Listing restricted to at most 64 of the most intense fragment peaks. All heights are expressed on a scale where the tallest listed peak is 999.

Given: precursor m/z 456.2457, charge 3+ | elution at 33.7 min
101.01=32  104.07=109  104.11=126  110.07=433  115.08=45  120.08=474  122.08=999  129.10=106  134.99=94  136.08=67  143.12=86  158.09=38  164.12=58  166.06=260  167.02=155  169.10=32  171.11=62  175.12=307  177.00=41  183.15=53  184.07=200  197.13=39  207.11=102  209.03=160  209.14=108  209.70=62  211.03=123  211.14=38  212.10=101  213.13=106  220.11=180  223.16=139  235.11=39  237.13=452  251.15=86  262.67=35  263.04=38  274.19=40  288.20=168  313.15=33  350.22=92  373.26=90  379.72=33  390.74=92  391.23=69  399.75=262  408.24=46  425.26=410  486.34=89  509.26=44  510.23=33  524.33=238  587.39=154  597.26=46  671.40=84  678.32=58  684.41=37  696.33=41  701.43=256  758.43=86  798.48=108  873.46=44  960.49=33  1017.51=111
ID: VHIGSDSFVHIR
Match confidence: 99%
PTMs: none; Precursor error: -0.0 ppm; Matched intensity: 47%; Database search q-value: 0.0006; Observed mass: 1365.715 Da
Assigned peaks:
| m/z | ion |
|---|---|
| 110.07 | imm. H |
| 120.08 | imm. F |
| 143.12 | int. IG-CO |
| 158.09 | y1-NH3 |
| 171.11 | int. IG |
| 175.12 | y1 |
| 207.11 | int. SF-CO |
| 209.14 | a2 |
| 213.13 | y3 2+ |
| 223.16 | int. HI-CO |
| 235.11 | int. SF |
| 237.13 | b2 |
| 251.15 | int. HI |
| 262.67 | y4 2+ |
| 288.20 | y2 |
| 350.22 | b3 |
| 379.72 | y6 2+ |
| 408.24 | y3-NH3 |
| 425.26 | y3 |
| 509.26 | y9 2+ |
| 524.33 | y4 |
| 671.40 | y5 |
| 678.32 | b7-H2O |
| 696.33 | b7 |
| 758.43 | y6 |
| 873.46 | y7 |
| 960.49 | y8 |
| 1017.51 | y9 |

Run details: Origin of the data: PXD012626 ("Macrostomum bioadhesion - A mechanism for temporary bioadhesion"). Organism(s): Macrostomum lignano. Digested with trypsin. Acquisition details: instrument Q Exactive, fragmentation HCD.